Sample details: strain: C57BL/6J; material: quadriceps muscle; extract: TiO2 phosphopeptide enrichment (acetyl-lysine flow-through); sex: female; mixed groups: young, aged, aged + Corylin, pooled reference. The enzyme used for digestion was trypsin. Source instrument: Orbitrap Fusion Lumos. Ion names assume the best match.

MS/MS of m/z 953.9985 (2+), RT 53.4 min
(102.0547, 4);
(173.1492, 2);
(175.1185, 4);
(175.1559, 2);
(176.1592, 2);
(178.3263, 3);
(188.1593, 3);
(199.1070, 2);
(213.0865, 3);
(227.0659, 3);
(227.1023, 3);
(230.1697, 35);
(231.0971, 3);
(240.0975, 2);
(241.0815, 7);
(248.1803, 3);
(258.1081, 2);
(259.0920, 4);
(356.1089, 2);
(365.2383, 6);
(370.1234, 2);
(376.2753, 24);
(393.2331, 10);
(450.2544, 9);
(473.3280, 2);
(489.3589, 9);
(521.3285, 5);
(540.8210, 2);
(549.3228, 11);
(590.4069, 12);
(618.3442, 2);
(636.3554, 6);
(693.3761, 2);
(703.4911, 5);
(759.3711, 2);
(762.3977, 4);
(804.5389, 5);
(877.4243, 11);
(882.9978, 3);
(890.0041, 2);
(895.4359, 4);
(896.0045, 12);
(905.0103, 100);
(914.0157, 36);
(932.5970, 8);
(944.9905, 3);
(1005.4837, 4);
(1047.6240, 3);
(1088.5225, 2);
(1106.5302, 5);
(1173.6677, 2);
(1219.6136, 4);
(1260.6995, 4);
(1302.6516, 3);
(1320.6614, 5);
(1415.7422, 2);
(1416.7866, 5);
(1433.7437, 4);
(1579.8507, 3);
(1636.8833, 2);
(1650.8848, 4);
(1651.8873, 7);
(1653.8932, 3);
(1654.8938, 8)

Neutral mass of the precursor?
1905.982 Da. Working: subtract the proton mass 1.00728 from the m/z, then multiply by 2.

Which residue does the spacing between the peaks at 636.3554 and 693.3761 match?
Peak-to-peak difference 57.0207; matches glycine (G), residue mass 57.0215.

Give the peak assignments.
y1 +K(tmt) 376.28 | y2 +I 489.36 | y3 +T 590.41 | y4 +L 703.49 | y5 +T 804.54 | y6 +Q 932.60 | y7 +D 1047.62 | b1 +(tmt)-Y 393.23 | b2 +G 450.25 | b3 +V 549.32 | b4 +S 636.36 | b5 +G 693.38 | y9-H3PO4 1173.67 | y10-H3PO4 1260.70 | y12-H3PO4 1416.79 | b4-H2O 618.34 | b6-H3PO4 762.40 | b7-H3PO4 877.42 | b8-H3PO4 1005.48 | b9-H3PO4 1106.53 | b10-H3PO4 1219.61 | b11-H3PO4 1320.66 | b12-H3PO4 1433.74 | a1 365.24 | a3 521.33 | precursor-H3PO4²⁺ 905.01 | precursor-H2O²⁺ 944.99 | intact tag 230.17

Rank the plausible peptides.
(tmt)-YGVSGS(ph)DQTLTIK(tmt) - almost certain

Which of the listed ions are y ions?
y1, y2, y3, y4, y5, y6 and y7.

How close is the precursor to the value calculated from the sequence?
Error -1.6 ppm vs. calculated m/z 954.0000.

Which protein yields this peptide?
Titin (Ttn, A2ASS6), residues 34874 to 34886.

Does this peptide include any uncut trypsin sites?
None present.